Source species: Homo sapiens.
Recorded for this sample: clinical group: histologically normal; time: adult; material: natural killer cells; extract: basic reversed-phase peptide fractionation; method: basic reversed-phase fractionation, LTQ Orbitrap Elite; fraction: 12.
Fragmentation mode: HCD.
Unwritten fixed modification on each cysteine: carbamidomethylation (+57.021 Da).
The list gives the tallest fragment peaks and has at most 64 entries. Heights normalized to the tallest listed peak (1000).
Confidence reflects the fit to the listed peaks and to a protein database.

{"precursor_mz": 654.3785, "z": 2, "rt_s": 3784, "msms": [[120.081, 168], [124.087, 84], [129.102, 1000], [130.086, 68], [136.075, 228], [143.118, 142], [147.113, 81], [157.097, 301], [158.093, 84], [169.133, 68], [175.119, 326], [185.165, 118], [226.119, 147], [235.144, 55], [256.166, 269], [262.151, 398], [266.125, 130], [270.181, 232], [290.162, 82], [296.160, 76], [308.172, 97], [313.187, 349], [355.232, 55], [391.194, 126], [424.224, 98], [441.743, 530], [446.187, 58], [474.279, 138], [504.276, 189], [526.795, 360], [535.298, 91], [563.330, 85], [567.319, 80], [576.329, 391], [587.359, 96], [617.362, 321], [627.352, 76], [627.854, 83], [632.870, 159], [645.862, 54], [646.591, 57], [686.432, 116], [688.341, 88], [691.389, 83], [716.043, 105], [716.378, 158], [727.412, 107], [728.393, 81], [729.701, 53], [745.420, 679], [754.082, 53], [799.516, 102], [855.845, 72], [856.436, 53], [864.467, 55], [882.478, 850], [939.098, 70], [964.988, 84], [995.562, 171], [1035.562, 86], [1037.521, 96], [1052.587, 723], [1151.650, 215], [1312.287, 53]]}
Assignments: y1 +R 175.119; y2 +S 262.151; y3 +E 391.194; y4 +L 504.276; y5 +L 617.362; y6 +Q 745.420; y7 +H 882.478; y7^2 441.743; y8 +L 995.562; y9 +G 1052.587; y9^2 526.795; y10 +V 1151.650; y10^2 576.329; b1 +(carb)-I 157.097; b2 +V 256.166; b3 +G 313.187; b5 +LH 563.330; b6 +Q 691.389; b10^2 567.319; y1-NH3 158.093; y6-H2O 727.412; y6-NH3 728.393; y7-H2O 864.467; y9-NH3 1035.562; a1 129.102; precursor-NH3^2 645.862; internal HQ 266.125; internal VGL 270.181; internal GLH 308.172; internal QLL 355.232
Call: (carb)-IVGLHQLLESR, probability 99%
Calculated mass: 1306.7357 Da
Precursor mass error: +5.1 ppm
Neutral mass: 1306.742 Da
Order not shown by the fragments: none